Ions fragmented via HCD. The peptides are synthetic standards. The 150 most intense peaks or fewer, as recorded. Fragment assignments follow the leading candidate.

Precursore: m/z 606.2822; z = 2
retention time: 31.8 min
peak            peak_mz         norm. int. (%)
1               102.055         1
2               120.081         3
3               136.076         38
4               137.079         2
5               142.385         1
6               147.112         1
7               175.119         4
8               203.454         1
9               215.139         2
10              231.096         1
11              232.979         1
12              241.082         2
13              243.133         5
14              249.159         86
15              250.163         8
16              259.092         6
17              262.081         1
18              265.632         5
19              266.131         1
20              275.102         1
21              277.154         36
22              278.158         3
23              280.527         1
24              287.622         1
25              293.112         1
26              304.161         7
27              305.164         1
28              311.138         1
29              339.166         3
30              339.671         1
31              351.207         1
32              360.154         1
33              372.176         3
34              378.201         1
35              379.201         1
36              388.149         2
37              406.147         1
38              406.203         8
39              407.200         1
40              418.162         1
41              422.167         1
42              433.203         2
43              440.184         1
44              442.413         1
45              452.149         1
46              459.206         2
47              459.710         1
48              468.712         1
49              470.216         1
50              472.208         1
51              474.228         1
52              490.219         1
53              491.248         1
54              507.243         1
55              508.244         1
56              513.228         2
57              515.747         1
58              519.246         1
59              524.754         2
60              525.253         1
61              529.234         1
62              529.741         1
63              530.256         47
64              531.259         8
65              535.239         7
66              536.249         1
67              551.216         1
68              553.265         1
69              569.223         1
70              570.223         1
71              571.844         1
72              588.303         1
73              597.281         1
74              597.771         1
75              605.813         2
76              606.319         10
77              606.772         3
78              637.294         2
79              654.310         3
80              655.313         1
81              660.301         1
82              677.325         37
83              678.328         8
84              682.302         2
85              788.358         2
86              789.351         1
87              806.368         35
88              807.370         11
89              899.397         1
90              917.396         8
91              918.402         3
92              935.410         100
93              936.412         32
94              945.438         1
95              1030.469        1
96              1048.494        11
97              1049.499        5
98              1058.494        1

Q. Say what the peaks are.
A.
m/z 175.12: y1 +R
m/z 304.16: y2 +E
m/z 433.20: y3 +E
m/z 530.26: y4 +P
m/z 265.63: y4²⁺
m/z 677.33: y5 +F
m/z 339.17: y5²⁺
m/z 806.37: y6 +E
m/z 935.41: y7 +E
m/z 1048.49: y8 +L
m/z 524.75: y8²⁺
m/z 277.15: b2 +YL
m/z 535.24: b4 +EE
m/z 682.30: b5 +F
m/z 513.23: y4-NH3
m/z 660.30: y5-NH3
m/z 788.36: y6-H2O
m/z 917.40: y7-H2O
m/z 459.21: y7-H2O²⁺
m/z 515.75: y8-H2O²⁺
m/z 249.16: a2
m/z 378.20: a3
m/z 507.24: a4
m/z 654.31: a5
m/z 597.28: p-H2O²⁺
m/z 597.77: p-NH3²⁺
m/z 215.14: int(LE-CO)
m/z 231.10: int(EE-CO)
m/z 241.08: int(EE-H2O)
m/z 243.13: int(LE)
m/z 259.09: int(EE)
m/z 372.18: int(LEE)
m/z 519.25: int(LEEF)
m/z 102.06: imm E
m/z 120.08: imm F
m/z 136.08: imm Y
m/z 137.08: imm Y M+1
m/z 250.16: a2 M+1
m/z 266.13: y4²⁺ M+1
m/z 278.16: b2 M+1
m/z 305.16: y2 M+1
m/z 339.67: y5²⁺ M+1
m/z 459.71: y7-H2O²⁺ M+1
m/z 525.25: y8²⁺ M+1
m/z 531.26: y4 M+1
m/z 655.31: a5 M+1
m/z 678.33: y5 M+1
m/z 807.37: y6 M+1
m/z 918.40: y7-H2O M+1
m/z 936.41: y7 M+1
m/z 1049.50: y8 M+1

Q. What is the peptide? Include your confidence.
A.
1. YLEEFPEER, probability 99%

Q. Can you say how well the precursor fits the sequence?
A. Calculated m/z: 606.2826; error: -0.6 ppm.

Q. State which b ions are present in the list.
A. b2, b4 and b5.

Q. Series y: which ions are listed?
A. y1, y2, y3, y4, y5, y6, y7 and y8.

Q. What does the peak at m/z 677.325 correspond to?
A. m/z 677.325 = y5; the last 5 residues (FPEER), charge 1+.